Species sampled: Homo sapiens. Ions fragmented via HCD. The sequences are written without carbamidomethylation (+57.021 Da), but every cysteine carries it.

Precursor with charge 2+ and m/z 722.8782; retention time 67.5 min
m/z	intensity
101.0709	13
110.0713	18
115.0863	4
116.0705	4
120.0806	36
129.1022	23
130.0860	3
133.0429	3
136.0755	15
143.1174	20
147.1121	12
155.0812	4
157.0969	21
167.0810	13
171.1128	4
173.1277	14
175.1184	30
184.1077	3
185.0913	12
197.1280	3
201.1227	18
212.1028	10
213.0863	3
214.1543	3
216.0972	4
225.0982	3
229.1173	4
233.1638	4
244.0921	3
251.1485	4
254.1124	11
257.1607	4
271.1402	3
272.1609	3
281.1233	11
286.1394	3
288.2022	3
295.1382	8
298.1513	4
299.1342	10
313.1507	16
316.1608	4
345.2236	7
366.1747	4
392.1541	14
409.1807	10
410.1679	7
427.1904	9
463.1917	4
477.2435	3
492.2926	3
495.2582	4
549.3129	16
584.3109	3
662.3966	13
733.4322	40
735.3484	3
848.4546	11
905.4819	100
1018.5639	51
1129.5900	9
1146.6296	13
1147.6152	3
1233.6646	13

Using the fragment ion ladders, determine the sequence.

The 2+ precursor ion, m/z 722.8782, has neutral mass 1443.742 Da.

y series read C-terminus first; origin at water plus a proton (19.018):
y1 175.1184: +156.1006 = R
y3 345.2236: +170.1052 = a gap (could be A + V, or G + L/I, in either order)
y4 492.2926: +147.0690 = F
y5 549.3129: +57.0203 = G
y6 662.3966: +113.0837 = L/I
y7 733.4322: +71.0356 = A
y8 848.4546: +115.0224 = D
y9 905.4819: +57.0273 = G
y10 1018.5639: +113.0820 = L/I
y11 1146.6296: +128.0657 = Q
y12 1233.6646: +87.0350 = S
Step from the final y ion to the whole peptide (MH+): 211.08 = a gap (could be N + P, in either order)

The b-ion series, read from the N-terminus, with a start of 1.007 (one proton):
b? 212.1028: +211.0955 = a gap (could be N + P, in either order)
b? 299.1342: +87.0314 = S
b? 427.1904: +128.0562 = Q

Sequence with mass gaps: (211.0955 Da)SQLGDALGF(170.1052 Da)R. Mass does not tell L from I, so L stands for either.

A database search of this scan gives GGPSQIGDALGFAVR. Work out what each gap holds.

GGP weighs 211.096, for the gap of 211.0955.
AV weighs 170.106, for the gap of 170.1052.
Its calculated mass is 1443.747 Da, and the precursor gives 1443.742.

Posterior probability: 99%
Marked peaks: 101.07 is Q immonium, 120.08 is F immonium, 143.12 is internal IG-CO, 155.08 is internal GP, 157.10 is internal PS-CO, 167.08 is internal PS-H2O, 171.11 is internal IG, 175.12 is y1, 184.11 is a3, 185.09 is internal PS, 212.10 is b3, 216.10 is internal SQ, 244.09 is internal GDA, 257.16 is y2-NH3, 271.14 is a4, 281.12 is b4-H2O, 286.14 is internal IGD, 295.14 is internal PSQ-H2O, 299.13 is b4, 313.15 is internal PSQ, 345.22 is y3, 409.18 is b5-H2O, 410.17 is b5-NH3, 427.19 is b5, 492.29 is y4, 549.31 is y5, 662.40 is y6, 733.43 is y7, 848.45 is y8, 905.48 is y9, 1018.56 is y10, 1129.59 is y11-NH3, 1146.63 is y11, 1233.66 is y12